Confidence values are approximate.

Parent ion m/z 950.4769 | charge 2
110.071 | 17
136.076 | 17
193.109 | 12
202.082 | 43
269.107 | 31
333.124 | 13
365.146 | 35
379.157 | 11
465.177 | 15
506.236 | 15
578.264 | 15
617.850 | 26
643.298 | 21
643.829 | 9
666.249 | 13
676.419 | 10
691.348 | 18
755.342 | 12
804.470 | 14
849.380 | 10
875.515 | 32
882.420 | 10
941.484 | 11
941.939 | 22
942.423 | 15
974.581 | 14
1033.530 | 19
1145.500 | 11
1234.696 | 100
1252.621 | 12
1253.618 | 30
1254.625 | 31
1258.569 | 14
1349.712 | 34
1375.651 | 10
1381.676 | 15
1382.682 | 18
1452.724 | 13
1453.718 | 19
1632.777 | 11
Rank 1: SNYWDPYVAQYIRPK
Probability correct: 0.99
Mods: none; Error: +4.1 ppm; Share of listed intensity explained: 46%; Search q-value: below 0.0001; Source protein: Phospholipid/glycerol acyltransferase (Celly_1752, F0RBF4); Species: Cellulophaga lytica; Measured neutral mass: 1898.939 Da; Order not fixed by the main ion series: S1-N2, P6-Y7, Y11-K15
Peak assignments:
| m/z | ion |
|---|---|
| 1234.70 | y10 |
| 202.08 | b2 |
| 365.15 | b3 |
| 1349.71 | y11 |
| 875.52 | y7 |
| 617.85 | y10^2+ |
| 136.08 | imm Y |
| 465.18 | YWD internal |
| 974.58 | y8 |
| 804.47 | y6 |
| 666.25 | b5 |
| 941.48 | precursor-H2O^2+ |
| 676.42 | y5 |

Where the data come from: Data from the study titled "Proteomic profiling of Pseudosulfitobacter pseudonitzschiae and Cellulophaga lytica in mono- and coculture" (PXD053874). Species listed for the study: Cellulophaga lytica and Pseudosulfitobacter pseudonitzschiae. Protease: trypsin. Tandem mass spectra were obtained on Orbitrap Exploris 480 by means of HCD fragmentation.